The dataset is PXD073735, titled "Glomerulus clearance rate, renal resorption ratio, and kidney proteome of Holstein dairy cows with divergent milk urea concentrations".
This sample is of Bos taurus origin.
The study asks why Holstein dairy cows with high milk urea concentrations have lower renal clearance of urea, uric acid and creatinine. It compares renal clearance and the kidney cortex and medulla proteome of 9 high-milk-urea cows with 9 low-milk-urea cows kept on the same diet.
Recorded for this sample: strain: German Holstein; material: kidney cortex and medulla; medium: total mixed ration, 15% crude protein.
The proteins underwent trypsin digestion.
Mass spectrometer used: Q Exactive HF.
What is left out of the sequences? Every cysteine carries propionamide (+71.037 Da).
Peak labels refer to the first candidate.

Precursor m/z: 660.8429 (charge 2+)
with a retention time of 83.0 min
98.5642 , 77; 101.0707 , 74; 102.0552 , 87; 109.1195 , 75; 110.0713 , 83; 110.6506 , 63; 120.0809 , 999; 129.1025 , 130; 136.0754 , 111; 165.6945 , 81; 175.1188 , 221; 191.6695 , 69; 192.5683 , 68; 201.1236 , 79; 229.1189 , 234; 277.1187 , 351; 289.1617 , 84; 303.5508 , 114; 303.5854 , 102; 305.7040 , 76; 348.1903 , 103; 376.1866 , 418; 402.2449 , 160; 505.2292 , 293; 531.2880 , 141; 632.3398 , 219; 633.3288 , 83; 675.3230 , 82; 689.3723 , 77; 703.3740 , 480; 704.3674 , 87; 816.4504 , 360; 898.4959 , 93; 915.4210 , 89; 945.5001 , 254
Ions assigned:
| m/z | ion |
|---|---|
| 175.12 | y_1 +R |
| 289.16 | y_2 +N |
| 402.24 | y_3 +L |
| 531.29 | y_4 +E |
| 632.34 | y_5 +T |
| 703.37 | y_6 +A |
| 816.45 | y_7 +I |
| 945.50 | y_8 +E |
| 229.12 | b_2 +[+27.9949]-SI |
| 376.19 | b_3 +F |
| 505.23 | b_4 +E |
| 201.12 | a_2 |
| 348.19 | a_3 |
| 277.12 | FE internal |
| 102.06 | imm E |
| 120.08 | imm F |
Putative IDs:
1. [+27.9949]-SIFEIATELNR	fairly high, 90%
Formula: C58H93N15O20 | Mass error: -0.7 ppm | Explained intensity: 73% | Backbone bonds with an ion: 9 of 10 | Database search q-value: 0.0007 | Protein: Lipoamide acyltransferase component of branched-chain alpha-keto acid dehydrogenase complex, mitochondrial (DBT, P11181) | Protein's organism: Bos taurus | Order not shown by the fragments: S1-I2